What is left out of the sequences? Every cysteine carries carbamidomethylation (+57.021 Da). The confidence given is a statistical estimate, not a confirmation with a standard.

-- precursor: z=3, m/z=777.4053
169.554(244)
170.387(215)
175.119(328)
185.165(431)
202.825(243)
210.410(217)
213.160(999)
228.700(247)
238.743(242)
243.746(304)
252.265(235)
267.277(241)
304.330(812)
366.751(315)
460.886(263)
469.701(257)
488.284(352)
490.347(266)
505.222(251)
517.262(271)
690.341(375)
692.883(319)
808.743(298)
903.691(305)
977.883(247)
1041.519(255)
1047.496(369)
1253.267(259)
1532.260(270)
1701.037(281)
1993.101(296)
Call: IVVLESDLTEALDELSDALER (prob. 90%)
Calculated mass: 2329.1901 Da
Precursor mass error: +1.7 ppm
Cleavages seen: 5 of 20
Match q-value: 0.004
Observed mass: 2329.194 Da
Order taken from the database: I1-V2, V3-L12, D13-L15, S16-D17, A18-E20
What each peak is:
175.119  y1
488.284  y4
690.341  y6
1047.496  y9
213.160  b2
185.165  a2

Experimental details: Digestion: trypsin. Measured on Q Exactive.